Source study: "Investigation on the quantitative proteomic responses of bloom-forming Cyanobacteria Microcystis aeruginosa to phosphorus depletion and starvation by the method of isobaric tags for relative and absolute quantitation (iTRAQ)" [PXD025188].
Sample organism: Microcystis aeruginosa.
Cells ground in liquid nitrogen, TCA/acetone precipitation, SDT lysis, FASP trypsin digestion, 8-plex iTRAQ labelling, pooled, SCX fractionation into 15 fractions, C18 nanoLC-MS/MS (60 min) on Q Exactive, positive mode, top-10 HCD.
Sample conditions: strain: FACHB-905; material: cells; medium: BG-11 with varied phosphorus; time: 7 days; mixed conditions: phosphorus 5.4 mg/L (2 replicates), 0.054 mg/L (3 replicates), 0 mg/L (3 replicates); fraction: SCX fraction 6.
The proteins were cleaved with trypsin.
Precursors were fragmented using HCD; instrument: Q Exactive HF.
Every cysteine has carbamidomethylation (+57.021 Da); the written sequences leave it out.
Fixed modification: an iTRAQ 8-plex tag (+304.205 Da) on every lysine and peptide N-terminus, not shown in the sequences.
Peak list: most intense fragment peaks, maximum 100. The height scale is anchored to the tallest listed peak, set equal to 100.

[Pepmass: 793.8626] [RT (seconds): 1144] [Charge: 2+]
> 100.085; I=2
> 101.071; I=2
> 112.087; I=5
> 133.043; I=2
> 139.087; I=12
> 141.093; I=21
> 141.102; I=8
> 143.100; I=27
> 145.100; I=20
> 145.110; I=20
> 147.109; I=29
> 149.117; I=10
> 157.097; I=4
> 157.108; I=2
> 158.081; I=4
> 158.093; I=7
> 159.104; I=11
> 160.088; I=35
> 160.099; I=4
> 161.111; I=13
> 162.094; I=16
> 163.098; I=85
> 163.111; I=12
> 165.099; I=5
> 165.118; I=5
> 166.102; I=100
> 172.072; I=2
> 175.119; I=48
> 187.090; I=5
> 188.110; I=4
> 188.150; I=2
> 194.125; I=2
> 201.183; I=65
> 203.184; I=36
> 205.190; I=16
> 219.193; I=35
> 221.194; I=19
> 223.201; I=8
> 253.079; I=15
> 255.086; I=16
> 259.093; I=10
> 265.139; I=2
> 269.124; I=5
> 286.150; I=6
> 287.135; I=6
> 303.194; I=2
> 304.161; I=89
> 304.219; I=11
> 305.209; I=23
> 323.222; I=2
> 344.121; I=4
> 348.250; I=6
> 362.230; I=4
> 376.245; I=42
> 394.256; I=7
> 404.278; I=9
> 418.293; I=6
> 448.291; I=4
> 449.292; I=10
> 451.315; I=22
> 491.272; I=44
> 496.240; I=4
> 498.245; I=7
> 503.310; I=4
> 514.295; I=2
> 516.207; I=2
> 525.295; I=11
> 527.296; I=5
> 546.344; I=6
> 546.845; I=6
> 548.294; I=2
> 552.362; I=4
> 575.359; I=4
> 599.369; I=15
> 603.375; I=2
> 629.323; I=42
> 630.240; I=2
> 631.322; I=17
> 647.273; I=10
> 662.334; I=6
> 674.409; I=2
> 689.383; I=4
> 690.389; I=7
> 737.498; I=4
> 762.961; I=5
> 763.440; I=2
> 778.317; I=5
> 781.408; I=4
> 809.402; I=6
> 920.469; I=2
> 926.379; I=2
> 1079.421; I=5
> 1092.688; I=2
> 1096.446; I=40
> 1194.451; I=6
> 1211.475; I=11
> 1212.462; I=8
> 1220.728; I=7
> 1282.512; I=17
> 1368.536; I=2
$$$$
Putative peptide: AN[+0.9840]GNFMGGNDER, 99%
Modified residues: deamidation on N2
Formula: C57[13C]7H99N20[15N]O24S
Precursor mass error: +0.5 ppm
Matched intensity: 27%
Measured neutral mass: 1585.711 Da
Peak labels: 175.12 y1, 304.16 y2, 647.27 y6, 778.32 y7, 1096.45 y10, 1211.48 y11, 376.25 b1, 491.27 b2, 548.29 b3, 662.33 b4, 809.40 b5, 157.11 y1-H2O, 158.09 y1-NH3, 286.15 y2-H2O, 287.14 y2-NH3, 516.21 y4-NH3, 630.24 y6-NH3, 1079.42 y10-NH3, 1194.45 y11-NH3, 348.25 a1, 781.41 a5, 344.12 int GGND, 112.09 Imm-R-NH3